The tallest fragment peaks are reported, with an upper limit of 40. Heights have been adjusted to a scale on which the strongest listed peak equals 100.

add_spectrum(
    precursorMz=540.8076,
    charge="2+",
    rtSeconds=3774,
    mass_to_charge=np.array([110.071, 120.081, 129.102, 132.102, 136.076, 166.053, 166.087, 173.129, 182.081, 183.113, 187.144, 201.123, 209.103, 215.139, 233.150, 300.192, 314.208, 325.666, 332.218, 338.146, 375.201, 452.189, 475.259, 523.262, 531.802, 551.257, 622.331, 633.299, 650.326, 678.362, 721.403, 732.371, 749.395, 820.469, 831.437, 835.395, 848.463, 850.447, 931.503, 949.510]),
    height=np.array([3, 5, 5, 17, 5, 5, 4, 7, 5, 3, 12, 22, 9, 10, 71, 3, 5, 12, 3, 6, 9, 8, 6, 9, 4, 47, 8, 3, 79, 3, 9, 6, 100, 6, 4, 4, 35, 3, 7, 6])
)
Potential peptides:
1) AHENVVVVTI | firm
Elemental formula: C48H81N13O15
Bond coverage: 8 of 9
Residues the ladder does not order: A1-H2
Labelled peaks:
m/z 110.071: Imm-H
m/z 132.102: y1
m/z 173.129: internal-VT-CO
m/z 183.113: internal-VT-H2O
m/z 201.123: internal-VT
m/z 209.103: b2
m/z 215.139: y2-H2O
m/z 233.150: y2
m/z 300.192: internal-VVT
m/z 314.208: y3-H2O
m/z 325.666: b6++
m/z 332.218: y3
m/z 338.146: b3
m/z 375.201: b7++
m/z 452.189: b4
m/z 475.259: b9++
m/z 523.262: a5
m/z 531.802: prec-H2O++
m/z 551.257: b5
m/z 622.331: a6
m/z 633.299: b6-NH3
m/z 650.326: b6
m/z 721.403: a7
m/z 732.371: b7-NH3
m/z 749.395: b7
m/z 820.469: a8
m/z 831.437: b8-NH3
m/z 848.463: b8
m/z 931.503: b9-H2O
m/z 949.510: b9

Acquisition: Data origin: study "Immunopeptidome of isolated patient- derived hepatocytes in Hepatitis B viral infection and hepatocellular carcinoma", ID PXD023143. Biological source: Homo sapiens. The sample: extract: HLA-I bound peptides (immunoprecipitation). Prep note: protease digestion skipped. Acquired on Orbitrap Fusion Lumos with HCD.